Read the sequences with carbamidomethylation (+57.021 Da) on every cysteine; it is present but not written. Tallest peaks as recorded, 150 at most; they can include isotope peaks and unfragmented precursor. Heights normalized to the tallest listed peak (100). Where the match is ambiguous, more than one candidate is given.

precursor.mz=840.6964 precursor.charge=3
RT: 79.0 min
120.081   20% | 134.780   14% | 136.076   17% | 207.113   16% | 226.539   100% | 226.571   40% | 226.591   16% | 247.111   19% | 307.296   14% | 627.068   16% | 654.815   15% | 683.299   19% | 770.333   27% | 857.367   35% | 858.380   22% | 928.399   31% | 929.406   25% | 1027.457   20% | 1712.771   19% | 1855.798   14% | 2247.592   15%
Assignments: imm. F (120.081) | imm. Y (136.076) | a2 (207.113) | y6 (683.299) | y7 (770.333) | y8 (857.367) | y9 (928.399) | y9 13C (929.406) | y10 (1027.457)
Proposed sequence: YAFDYAMDNGVVM[+15.9949]VASSGNDYSK [very low] or YAFDYAM[+15.9949]DNGVVMVASSGNDYSK [very low]
These differ only in where the modification sits.
Precursor neutral mass: 2519.067 Da

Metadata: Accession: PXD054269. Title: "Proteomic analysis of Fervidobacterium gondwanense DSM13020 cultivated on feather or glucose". Sample from Fervidobacterium gondwanense DSM 13020. Sample conditions: strain: DSM 13020; genome: CP126501. The enzyme used for digestion was trypsin. These spectra were measured on Orbitrap Exploris 480.